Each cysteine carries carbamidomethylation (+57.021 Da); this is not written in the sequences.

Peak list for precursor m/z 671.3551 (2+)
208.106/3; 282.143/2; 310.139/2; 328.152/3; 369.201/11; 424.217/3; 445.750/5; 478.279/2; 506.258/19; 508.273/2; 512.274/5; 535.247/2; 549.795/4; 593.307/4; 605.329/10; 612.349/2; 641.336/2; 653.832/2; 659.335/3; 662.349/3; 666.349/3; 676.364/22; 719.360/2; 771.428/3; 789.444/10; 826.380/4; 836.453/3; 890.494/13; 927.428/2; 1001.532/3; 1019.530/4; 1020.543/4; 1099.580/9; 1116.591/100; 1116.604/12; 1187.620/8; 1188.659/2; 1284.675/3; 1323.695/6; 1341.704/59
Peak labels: y3 +GHR = 369.201; y4 +H = 506.258; y5 +V = 605.329; y6 +A = 676.364; y7 +I = 789.444; y8 +T = 890.494; y8(2+) = 445.750; y9 +E = 1019.530; y10 +P = 1116.591; y11 +A = 1187.620; y12 +P = 1284.675; b7 = 666.349; b9 +AV = 836.453; y6-NH3 = 659.335; y9-H2O = 1001.532; y10-NH3 = 1099.580; y10-H2O(2+) = 549.795; b3-H2O = 208.106; b6-H2O = 535.247; b8-H2O = 719.360; precursor-H2O(2+) = 662.349; precursor = 1341.704; int. PET-H2O = 310.139; int. PET = 328.152; int. PETIA = 512.274
Possible sequences:
1. GPAPETIAVHGHR (high, 99%)
PTMs: none
Molecular formula: C58H92N20O17
Theoretical neutral mass: 1340.6949 Da
Precursor mass error: +0.5 ppm
Intensity explained: 86%
Backbone bonds with an ion: 10 of 12
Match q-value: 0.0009
Observed mass: 1340.696 Da
Peptide ends: one end was not made by the enzyme
Residues whose order the peaks leave open: G11-R13

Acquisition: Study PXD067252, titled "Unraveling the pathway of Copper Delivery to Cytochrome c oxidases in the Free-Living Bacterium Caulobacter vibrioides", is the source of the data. Taxon: Caulobacter vibrioides NA1000. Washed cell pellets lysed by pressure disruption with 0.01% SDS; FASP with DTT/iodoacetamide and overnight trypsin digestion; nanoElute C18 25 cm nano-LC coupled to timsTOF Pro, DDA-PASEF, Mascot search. Sample conditions: strain: NA1000; material: whole cells. The peptides result from digestion with trypsin. Note that the instrument was timsTOF Pro.